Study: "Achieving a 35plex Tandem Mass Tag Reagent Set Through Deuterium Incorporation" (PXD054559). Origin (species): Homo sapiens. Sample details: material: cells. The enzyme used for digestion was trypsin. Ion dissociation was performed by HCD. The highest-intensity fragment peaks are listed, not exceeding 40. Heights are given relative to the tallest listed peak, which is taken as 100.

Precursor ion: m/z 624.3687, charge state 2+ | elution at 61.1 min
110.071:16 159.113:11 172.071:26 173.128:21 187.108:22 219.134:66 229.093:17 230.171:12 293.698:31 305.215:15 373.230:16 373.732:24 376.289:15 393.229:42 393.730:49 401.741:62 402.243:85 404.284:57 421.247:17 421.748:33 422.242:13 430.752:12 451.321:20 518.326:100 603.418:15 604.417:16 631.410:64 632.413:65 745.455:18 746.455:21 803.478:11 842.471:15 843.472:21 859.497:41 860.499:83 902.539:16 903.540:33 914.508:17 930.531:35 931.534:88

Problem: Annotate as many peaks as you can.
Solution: {"y2": 219.13, "b1": 404.28, "b2": 518.33, "b3": 631.41, "b4": 745.46, "b6": 859.50, "b7": 930.53, "b6-NH3": 842.47, "a1": 376.29, "a3": 603.42, "a7": 902.54, "int(NGG)": 229.09, "whole tag": 305.22}

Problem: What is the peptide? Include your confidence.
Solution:
1) (tmtpro)-VNINGGAVSL: firm